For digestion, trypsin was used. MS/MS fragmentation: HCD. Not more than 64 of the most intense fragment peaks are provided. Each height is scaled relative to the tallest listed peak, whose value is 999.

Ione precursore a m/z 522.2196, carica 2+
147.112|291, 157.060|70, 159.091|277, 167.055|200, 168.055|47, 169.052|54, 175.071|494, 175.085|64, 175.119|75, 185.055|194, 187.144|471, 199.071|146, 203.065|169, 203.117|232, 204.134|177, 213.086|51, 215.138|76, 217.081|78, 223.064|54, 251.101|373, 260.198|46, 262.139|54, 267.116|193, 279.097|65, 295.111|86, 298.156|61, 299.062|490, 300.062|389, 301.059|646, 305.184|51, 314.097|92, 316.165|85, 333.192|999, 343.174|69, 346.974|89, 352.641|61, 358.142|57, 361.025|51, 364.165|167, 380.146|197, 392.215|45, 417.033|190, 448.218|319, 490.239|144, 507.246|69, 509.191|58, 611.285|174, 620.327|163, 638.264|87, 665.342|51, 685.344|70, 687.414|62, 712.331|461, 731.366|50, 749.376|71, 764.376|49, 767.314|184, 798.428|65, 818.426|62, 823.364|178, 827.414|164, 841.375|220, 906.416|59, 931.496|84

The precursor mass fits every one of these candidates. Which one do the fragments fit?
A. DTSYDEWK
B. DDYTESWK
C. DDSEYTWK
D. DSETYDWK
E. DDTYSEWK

DSETYDWK, choice D.

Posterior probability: 99%
Ions assigned: y1 +K 147.11; y2 +W 333.19; y3 +D 448.22; y4 +Y 611.29; y5 +T 712.33; y6 +E 841.38; b2 +DS 203.07; y2-NH3 316.17; y6-H2O 823.36; b2-H2O 185.06; b3-H2O 314.10; a2 175.07; internal-TYD 380.15; imm(W) 159.09